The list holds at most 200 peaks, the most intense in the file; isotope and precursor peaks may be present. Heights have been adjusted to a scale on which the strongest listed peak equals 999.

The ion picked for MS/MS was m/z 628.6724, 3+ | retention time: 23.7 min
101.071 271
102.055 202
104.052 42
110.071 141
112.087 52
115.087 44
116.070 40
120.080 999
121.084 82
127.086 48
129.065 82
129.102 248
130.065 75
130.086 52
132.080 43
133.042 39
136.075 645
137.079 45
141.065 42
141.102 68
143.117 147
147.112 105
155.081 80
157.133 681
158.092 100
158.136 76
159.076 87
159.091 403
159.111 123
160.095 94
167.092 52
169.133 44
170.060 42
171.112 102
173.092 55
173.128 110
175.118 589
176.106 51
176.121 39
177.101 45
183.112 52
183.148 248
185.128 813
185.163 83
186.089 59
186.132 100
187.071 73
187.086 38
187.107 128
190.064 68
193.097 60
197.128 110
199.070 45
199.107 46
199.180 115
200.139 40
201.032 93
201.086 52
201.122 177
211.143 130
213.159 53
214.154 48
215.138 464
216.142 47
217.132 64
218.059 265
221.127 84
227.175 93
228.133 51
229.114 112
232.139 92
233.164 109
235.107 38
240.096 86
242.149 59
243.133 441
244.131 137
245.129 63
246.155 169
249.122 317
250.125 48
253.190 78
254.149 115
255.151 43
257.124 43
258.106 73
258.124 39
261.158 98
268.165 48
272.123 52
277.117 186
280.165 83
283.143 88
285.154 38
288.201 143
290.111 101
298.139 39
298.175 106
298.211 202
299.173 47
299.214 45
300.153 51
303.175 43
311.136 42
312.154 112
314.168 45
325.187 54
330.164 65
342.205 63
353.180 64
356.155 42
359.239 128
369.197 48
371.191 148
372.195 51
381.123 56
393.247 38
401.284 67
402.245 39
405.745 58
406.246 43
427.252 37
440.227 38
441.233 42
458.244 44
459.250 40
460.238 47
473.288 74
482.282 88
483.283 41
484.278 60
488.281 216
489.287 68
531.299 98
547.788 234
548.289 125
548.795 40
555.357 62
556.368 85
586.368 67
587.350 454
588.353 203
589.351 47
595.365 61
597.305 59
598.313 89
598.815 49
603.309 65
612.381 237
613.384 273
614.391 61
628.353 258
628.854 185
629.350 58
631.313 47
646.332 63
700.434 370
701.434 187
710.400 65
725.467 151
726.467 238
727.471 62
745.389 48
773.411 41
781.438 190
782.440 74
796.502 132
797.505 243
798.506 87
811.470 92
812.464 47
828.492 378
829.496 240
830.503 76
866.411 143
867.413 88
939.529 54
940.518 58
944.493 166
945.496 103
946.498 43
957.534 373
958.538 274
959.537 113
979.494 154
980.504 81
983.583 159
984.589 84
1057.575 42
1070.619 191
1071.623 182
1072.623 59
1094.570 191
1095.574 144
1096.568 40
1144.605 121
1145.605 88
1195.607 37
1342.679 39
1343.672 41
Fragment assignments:
mz,ion
175.118,y1
288.201,y2
401.284,y3
595.365,y4
781.438,y5
1094.570,y8
547.788,y8²⁺
1195.607,y9
598.313,y9²⁺
1342.679,y10
243.133,b2
330.164,b3
158.092,y1-NH3
440.227,y6-NH3²⁺
312.154,b3-H2O
215.138,a2
300.153,TPT internal
102.055,imm. E
110.071,imm. H
112.087,imm. R-NH3
120.080,imm. F
159.091,imm. W
121.084,imm. F iso1
160.095,imm. W iso1
176.121,y1 iso1
216.142,a2 iso1
548.289,y8²⁺ iso1
548.795,y8²⁺ iso2
598.815,y9²⁺ iso1
782.440,y5 iso1
1095.574,y8 iso1
1096.568,y8 iso2
1343.672,y10 iso1
Putative IDs:
#1 LESVIFTPTDWH(+57.02)LLR | 0.90
Mass error: +0.7 ppm | Explained intensity: 23% | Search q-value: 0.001 | Order not shown by the fragments: L1-E2, V4-I5, P8-D10

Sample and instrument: Digestion was done with trypsin. The spectra come from Q Exactive HF, and fragmentation was by HCD.